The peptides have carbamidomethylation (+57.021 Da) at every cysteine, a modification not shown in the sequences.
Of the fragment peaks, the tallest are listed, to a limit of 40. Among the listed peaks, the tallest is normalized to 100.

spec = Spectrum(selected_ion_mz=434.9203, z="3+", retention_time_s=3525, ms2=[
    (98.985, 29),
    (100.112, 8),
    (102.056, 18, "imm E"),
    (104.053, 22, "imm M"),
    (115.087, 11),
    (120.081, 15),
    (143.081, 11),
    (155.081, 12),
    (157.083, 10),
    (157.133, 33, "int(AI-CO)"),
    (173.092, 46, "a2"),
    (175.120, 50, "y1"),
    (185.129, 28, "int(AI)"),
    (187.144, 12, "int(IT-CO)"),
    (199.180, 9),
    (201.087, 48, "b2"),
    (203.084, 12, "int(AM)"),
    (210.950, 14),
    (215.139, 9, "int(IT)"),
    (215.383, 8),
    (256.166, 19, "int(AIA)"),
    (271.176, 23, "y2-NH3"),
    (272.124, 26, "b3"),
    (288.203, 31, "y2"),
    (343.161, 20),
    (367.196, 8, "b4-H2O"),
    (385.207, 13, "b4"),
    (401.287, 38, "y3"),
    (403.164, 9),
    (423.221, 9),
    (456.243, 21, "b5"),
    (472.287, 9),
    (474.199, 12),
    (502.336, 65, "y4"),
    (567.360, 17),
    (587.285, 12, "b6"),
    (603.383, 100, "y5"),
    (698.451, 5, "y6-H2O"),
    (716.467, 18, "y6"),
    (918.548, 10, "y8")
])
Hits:
1. AEAIAMITTLLR, near certain, 99%
Modified residues: none; Chemical formula: C57H103N15O17S; Calculated mass: 1301.7377 Da; Error: +1.0 ppm; Matched intensity: 77%; Bond coverage: 10 of 11; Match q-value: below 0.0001; From protein: Cytochrome P450 (FRAAL3061, Q0RLA0); Residues: 354-365

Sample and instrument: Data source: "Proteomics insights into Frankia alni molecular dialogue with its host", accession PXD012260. Organism of origin: Frankia alni ACN14a. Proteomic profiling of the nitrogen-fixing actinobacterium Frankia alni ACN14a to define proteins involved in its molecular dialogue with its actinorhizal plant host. Experimental condition: strain: ACN14a. The protease here was trypsin. Note that the instrument was Q Exactive.